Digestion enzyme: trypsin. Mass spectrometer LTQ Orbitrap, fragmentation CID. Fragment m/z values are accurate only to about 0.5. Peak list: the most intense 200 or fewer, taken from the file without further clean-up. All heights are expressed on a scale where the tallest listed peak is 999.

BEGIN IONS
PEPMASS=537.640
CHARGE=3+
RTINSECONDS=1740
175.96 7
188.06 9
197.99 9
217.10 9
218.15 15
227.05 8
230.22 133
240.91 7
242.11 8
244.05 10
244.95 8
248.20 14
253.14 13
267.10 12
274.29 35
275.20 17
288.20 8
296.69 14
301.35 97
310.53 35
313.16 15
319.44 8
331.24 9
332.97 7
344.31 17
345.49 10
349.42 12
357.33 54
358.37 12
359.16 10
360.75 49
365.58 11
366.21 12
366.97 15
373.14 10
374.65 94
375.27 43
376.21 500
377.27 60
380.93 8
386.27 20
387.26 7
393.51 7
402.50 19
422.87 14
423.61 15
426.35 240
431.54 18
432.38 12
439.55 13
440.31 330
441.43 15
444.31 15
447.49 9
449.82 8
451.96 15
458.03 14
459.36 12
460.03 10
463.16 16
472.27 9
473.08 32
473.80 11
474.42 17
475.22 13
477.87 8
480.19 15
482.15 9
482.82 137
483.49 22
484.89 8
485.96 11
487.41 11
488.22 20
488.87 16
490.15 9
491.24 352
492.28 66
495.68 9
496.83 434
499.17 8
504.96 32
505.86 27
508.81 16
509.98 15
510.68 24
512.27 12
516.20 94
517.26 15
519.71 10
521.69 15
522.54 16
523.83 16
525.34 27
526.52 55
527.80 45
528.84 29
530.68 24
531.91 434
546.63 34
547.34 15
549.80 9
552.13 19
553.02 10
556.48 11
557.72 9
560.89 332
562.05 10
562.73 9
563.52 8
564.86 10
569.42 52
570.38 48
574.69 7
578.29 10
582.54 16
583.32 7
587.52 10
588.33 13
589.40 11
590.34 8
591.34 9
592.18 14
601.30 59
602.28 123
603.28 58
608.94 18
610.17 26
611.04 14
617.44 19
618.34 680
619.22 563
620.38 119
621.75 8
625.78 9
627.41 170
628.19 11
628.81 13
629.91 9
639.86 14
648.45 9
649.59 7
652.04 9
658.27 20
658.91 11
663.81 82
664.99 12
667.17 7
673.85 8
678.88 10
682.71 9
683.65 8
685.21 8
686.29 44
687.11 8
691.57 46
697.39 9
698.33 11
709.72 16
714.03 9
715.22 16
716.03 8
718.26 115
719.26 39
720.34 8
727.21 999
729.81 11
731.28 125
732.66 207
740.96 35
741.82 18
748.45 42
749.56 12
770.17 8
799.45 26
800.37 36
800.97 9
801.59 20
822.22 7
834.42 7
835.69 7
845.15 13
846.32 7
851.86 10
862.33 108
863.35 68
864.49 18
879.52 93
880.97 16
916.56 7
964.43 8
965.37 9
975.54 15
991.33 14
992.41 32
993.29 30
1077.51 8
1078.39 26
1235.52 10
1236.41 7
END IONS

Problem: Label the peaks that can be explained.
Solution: 376.21 y1 +K[TMT6plex], 491.24 y2 +D, 732.66 y4 +LQ, 1078.39 y7 +SQM, 386.27 b1 +[TMT6plex]-R, 748.45 b4 +FSQ, 374.65 b4²⁺, 879.52 b5 +M, 440.31 b5²⁺, 992.41 b6 +L, 560.89 b7²⁺ +Q, 618.34 b8²⁺ +D, 601.30 y3-H2O, 516.20 b2-NH3, 731.28 b4-NH3, 862.33 b5-NH3, 602.28 b3-H2O or y3-NH3, 531.91 precursor-H2O³⁺, 377.27 y1 13C, 387.26 b1 13C, 492.28 y2 13C, 517.26 b2-NH3 13C, 749.56 b4 13C

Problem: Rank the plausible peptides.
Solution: [TMT6plex]-RFSQMLQDK[TMT6plex]
Reliability: confident
Next best: none found